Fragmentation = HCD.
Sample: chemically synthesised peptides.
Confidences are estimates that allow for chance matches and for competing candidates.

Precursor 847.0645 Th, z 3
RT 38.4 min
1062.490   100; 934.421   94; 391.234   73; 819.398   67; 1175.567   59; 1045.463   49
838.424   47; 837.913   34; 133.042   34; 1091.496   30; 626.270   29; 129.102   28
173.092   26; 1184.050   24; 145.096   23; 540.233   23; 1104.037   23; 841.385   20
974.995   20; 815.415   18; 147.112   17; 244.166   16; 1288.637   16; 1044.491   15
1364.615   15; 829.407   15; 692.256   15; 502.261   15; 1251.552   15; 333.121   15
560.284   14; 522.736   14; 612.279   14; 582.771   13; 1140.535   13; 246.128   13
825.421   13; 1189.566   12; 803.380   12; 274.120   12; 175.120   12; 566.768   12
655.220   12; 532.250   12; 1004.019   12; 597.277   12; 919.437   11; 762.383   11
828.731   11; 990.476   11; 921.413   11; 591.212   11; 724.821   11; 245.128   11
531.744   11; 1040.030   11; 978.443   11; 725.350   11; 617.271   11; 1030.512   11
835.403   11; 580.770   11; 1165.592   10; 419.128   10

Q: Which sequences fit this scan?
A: TAC[+57.0215]EETKTGIC[+57.0215]LLQDGNQEPFK
Chance of being right: 99%

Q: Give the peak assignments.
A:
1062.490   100 y9; 934.421   94 y8; 391.234   73 y3; 819.398   67 y7; 1175.567   59 y10; 1045.463   49 y9-NH3
838.424   47 unassigned; 837.913   34 unassigned; 133.042   34 imm(C(cam)); 1091.496   30 b10; 626.270   29 b11++; 129.102   28 y1-H2O
173.092   26 b2; 1184.050   24 y20++; 145.096   23 a2; 540.233   23 unassigned; 1104.037   23 y19++; 841.385   20 precursor-NH3+++
974.995   20 y17++; 815.415   18 unassigned; 147.112   17 y1; 244.166   16 unassigned; 1288.637   16 y11; 1044.491   15 unassigned
1364.615   15 b12; 829.407   15 unassigned; 692.256   15 b6; 502.261   15 y4-H2O; 1251.552   15 b11; 333.121   15 b3
560.284   14 unassigned; 522.736   14 y9-H2O++; 612.279   14 unassigned; 582.771   13 unassigned; 1140.535   13 unassigned; 246.128   13 int IC[+57.0215]-CO
825.421   13 unassigned; 1189.566   12 unassigned; 803.380   12 b14++; 274.120   12 int IC[+57.0215]; 175.120   12 unassigned; 566.768   12 unassigned
655.220   12 unassigned; 532.250   12 y9++ iso1; 1004.019   12 unassigned; 597.277   12 unassigned; 919.437   11 unassigned; 762.383   11 y6
828.731   11 unassigned; 990.476   11 unassigned; 921.413   11 unassigned; 591.212   11 b5; 724.821   11 unassigned; 245.128   11 int PF
531.744   11 y9++; 1040.030   11 unassigned; 978.443   11 unassigned; 725.350   11 unassigned; 617.271   11 b11-H2O++; 1030.512   11 y18-H2O++
835.403   11 unassigned; 580.770   11 unassigned; 1165.592   10 unassigned; 419.128   10 unassigned

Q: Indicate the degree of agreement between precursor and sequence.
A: From the calculated m/z, 847.0650, an error of -0.5 ppm follows.